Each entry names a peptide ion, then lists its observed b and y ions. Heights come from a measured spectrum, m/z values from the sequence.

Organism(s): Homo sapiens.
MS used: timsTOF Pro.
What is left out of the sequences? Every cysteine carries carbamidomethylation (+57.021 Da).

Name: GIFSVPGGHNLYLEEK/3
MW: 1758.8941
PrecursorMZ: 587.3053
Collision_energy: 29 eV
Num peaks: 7
504.282 71 b5
580.291 71 y10²⁺
601.334 100 b6
628.817 79 y11²⁺
678.351 50 y12²⁺
794.429 79 y6
908.472 49 y7

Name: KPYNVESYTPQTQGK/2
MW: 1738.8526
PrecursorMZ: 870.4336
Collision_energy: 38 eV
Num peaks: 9
389.218 100 b3
503.261 27 b4
658.352 17 y6
731.372 41 b6
759.400 32 y7
818.404 69 b7
1082.515 34 b9
1138.537 28 y10
1351.649 58 y12

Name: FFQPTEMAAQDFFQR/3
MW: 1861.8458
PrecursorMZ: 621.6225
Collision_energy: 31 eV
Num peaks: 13
303.178 87 y2
450.246 62 y3
597.314 91 y4
712.341 60 y5
720.832 58 y12²⁺
750.346 35 b6
840.400 50 y6
881.386 100 b7
911.437 44 y7
982.474 50 y8
1023.460 7 b9
1113.515 40 y9
1242.557 16 y10

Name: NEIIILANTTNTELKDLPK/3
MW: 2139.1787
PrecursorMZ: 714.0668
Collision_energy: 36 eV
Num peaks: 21
244.166 54 y2
357.177 67 b3
470.261 20 b4
472.277 100 y4
579.822 85 y10²⁺
583.345 61 b5
600.372 60 y5
687.367 46 y12²⁺
713.456 56 y6
722.886 88 y13²⁺
779.428 49 y14²⁺
835.970 84 y15²⁺
842.498 43 y7
892.512 70 y16²⁺
943.546 85 y8
949.054 99 y17²⁺
1013.575 58 y18²⁺
1057.589 64 y9
1259.684 46 y11
1373.727 44 y12
1427.738 36 b13

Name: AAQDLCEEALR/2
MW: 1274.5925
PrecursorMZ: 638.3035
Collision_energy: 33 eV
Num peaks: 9
359.240 96 y3
386.167 95 b4
488.283 89 y4
617.325 100 y5
777.356 91 y6
890.440 73 y7
1005.467 97 y8
1133.526 39 y9
1204.563 50 y10

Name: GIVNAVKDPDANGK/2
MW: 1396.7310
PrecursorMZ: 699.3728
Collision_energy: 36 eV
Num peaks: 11
455.261 100 b5
554.330 51 b6
601.294 93 y6
716.321 85 y7
797.452 58 b8
844.416 89 y8
943.484 68 y9
1014.521 76 y10
1080.568 59 b11
1128.564 56 y11
1194.611 56 b12

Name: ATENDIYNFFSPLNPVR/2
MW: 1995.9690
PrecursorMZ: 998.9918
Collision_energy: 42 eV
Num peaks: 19
371.240 88 y3
416.178 30 b4
485.283 32 y4
531.205 62 b5
644.289 49 b6
695.420 85 y6
782.452 100 y7
807.352 27 b7
921.395 18 b8
929.520 83 y8
1068.463 36 b9
1076.589 20 y9
1190.632 11 y10
1215.532 49 b10
1302.564 14 b11
1353.695 28 y11
1512.701 29 b13
1626.743 7 b14
1695.849 25 y14

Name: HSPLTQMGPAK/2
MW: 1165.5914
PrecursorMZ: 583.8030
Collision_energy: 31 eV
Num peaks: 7
315.203 33 y3
631.323 58 y6
664.341 100 b6
732.371 61 y7
852.403 48 b8
942.508 68 y9
1029.540 58 y10

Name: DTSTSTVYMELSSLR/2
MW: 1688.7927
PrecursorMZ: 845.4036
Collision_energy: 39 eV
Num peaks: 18
217.082 15 b2
304.114 17 b3
375.235 25 y3
405.162 16 b4
462.267 40 y4
492.194 20 b5
575.351 19 y5
593.241 17 b6
692.310 23 b7
704.394 60 y6
835.434 80 y7
855.373 25 b8
998.498 100 y8
1097.566 37 y9
1115.456 17 b10
1198.614 18 y10
1285.646 18 y11
1386.693 15 y12

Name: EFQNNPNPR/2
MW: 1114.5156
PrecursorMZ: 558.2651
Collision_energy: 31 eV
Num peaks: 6
272.172 48 y2
405.177 49 b3
483.267 100 y4
597.310 51 y5
711.353 56 y6
839.412 40 y7

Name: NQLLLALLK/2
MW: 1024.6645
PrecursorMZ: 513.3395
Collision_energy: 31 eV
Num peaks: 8
356.193 28 b3
373.281 27 y3
444.318 36 y4
557.402 45 y5
582.361 37 b5
670.486 100 y6
783.570 37 y7
911.629 28 y8

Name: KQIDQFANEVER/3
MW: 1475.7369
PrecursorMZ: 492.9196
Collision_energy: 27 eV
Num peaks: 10
304.162 45 y2
370.245 100 b3
403.230 50 y3
485.272 45 b4
532.273 52 y4
613.330 35 b5
646.315 83 y5
717.353 13 y6
760.399 94 b6
864.421 25 y7

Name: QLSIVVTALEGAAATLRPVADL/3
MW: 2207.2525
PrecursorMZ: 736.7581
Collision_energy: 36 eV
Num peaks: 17
329.182 74 b3
442.266 63 b4
514.287 69 y5
541.334 87 b5
640.403 38 b6
642.351 36 y13²⁺
670.388 49 y6
741.451 100 b7
783.472 82 y7
812.488 32 b8
884.520 59 y8
925.572 59 b9
955.557 57 y9
1026.594 46 y10
1097.631 48 y11
1154.653 68 y12
1182.673 6 b12